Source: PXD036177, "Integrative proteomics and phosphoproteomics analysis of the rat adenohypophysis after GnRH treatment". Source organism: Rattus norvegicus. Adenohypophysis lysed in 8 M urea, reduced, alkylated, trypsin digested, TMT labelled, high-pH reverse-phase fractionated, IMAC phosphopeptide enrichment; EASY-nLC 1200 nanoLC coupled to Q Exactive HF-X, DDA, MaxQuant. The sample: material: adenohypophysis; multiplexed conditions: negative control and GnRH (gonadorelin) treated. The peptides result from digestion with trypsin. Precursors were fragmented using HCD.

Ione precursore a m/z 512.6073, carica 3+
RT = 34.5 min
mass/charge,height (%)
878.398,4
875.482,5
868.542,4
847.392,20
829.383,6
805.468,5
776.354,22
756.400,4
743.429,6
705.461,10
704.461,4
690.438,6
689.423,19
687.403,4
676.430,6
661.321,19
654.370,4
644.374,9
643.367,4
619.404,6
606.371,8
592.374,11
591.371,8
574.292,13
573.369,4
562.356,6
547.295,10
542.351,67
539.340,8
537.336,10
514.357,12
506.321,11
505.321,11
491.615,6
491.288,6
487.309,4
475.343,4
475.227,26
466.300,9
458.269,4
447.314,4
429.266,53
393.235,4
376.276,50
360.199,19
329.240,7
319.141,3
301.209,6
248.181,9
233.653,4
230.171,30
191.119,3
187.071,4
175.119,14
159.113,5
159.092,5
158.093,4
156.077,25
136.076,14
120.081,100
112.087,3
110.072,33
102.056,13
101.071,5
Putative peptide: (tmt)-AQIFAN(deam)SVDNAR, 0.99
Modified residues: a TMT 6/10/11-plex tag on the N-terminus and deamidation on N6
Molecular formula: C63[13C]4H107N18[15N]O22
Calculated monoisotopic mass: 1534.7943 Da
Share of listed intensity explained: 55%
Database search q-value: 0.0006
Taxon: Rattus norvegicus
Order not fixed by the main ion series: N10-A11
Labelled peaks: 101.071 is immonium Q; 112.087 is immonium R-NH3; 120.081 is immonium F; 158.093 is y1-NH3; 175.119 is y1; 187.071 is internal-AN(deam); 230.171 is intact tag; 301.209 is b1; 360.199 is y3; 429.266 is b2; 475.227 is y4; 514.357 is a3; 542.351 is b3; 574.292 is y5; 661.321 is y6; 689.423 is b4; 743.429 is b5-NH3; 776.354 is y7; 829.383 is y8-H2O; 847.392 is y8; 875.482 is b6